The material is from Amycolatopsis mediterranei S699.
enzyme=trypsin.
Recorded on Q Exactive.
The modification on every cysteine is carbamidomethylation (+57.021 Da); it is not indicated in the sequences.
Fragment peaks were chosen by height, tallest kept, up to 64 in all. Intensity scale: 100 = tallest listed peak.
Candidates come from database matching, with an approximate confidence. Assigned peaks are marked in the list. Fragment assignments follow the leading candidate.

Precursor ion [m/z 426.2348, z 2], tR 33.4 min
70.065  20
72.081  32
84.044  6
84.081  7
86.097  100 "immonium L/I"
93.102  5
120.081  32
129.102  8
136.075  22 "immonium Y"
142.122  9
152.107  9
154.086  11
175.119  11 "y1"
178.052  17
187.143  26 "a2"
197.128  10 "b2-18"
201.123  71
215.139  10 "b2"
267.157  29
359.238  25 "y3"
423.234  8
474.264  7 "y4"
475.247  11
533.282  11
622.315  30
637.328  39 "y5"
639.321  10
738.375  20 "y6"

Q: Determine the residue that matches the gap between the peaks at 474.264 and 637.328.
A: The separation is 163.064, consistent with tyrosine (Y) at residue mass 163.063.

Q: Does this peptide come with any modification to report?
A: No modification to report.

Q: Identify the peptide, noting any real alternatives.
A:
1. LTYDLAR | 99%

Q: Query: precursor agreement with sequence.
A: The error is +0.2 ppm, given a calculated m/z of 426.2347.

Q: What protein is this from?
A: methylmalonyl-CoA mutase (RAM_04660, A0A9R0NRR2), residues 413 to 419.